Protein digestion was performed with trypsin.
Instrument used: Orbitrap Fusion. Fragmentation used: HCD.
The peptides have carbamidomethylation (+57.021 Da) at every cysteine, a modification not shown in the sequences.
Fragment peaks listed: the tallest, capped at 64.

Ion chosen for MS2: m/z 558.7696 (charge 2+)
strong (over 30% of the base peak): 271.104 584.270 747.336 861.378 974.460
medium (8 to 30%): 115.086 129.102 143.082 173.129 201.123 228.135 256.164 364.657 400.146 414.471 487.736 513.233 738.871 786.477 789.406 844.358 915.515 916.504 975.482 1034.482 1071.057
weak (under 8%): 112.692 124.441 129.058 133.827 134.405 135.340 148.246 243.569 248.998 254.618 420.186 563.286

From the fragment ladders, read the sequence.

Precursor m/z 558.7696 at 2+ works out to 1115.525 Da neutral mass.

Starting from water plus a proton (19.018), the y series reads from the C-terminus:
y2 271.104: +252.086 = a gap, perhaps D + H
y3 400.146: +129.042 = E
y4 513.233: +113.087 = L/I
y5 584.270: +71.037 = A
y6 747.336: +163.066 = Y
y7 861.378: +114.042 = N
y8 974.460: +113.082 = L/I
Spacing between the final y ion and MH+: 142.07 = tentatively A + A

b ladder (N-terminus first), start = proton (1.007):
b2 143.082: +142.075 = tentatively A + A
b3 256.164: +113.082 = L/I

That gives [142.075 Da]LNYALE[252.086 Da]; these steps do not settle the rest. L is written for L/I.

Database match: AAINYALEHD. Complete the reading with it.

142.075 = AA (calculated 142.074)
252.086 = HD (calculated 252.086)
Total: 1115.525 Da calculated, 1115.525 Da from the precursor.

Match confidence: 99%
Identified fragments:
  861.378 y_7
  747.336 y_6
  584.270 y_5
  974.460 y_8
  271.104 y_2
  513.233 y_4
  228.135 int IN
  400.146 y_3
  115.086 a_2
  844.358 y_7-NH3
  143.082 b_2
  256.164 b_3
  487.736 y_8++